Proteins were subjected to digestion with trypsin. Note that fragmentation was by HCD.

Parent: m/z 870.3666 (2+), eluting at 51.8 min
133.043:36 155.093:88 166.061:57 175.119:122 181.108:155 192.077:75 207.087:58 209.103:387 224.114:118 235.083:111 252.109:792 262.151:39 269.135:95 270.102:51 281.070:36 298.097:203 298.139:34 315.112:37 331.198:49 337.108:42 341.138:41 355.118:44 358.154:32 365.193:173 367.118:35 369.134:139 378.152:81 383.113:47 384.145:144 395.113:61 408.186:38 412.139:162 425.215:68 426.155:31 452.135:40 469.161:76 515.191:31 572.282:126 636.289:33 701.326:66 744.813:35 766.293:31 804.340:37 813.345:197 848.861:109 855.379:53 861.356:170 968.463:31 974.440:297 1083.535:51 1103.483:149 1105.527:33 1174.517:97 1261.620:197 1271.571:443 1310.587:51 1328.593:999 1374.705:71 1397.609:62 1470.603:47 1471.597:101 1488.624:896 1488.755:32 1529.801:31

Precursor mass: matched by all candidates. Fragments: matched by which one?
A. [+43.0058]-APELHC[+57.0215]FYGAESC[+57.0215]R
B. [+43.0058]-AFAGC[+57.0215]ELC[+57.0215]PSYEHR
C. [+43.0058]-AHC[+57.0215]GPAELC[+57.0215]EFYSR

Answer: C
The number of matched b and y ions is 2 for A, 2 for B and 19 for C.

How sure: 99%
Labelled peaks:
133.043 → imm(C(cam))
175.119 → y1
224.114 → a2
252.109 → b2
262.151 → y2
270.102 → internal HC[+57.0215]-CO
298.097 → internal HC[+57.0215]
298.139 → internal PAE
315.112 → internal C[+57.0215]GP
355.118 → internal HC[+57.0215]G
384.145 → a3
408.186 → y3-NH3
412.139 → b3
425.215 → y3
469.161 → b4
572.282 → y4
636.289 → y10++
701.326 → y5
744.813 → y12++
766.293 → b7
804.340 → y13-H2O++
813.345 → y13++
861.356 → y6
974.440 → y7
1103.483 → y8
1174.517 → y9
1271.571 → y10
1310.587 → y11-H2O
1328.593 → y11
1470.603 → y12-H2O
1471.597 → y12-NH3
1488.624 → y12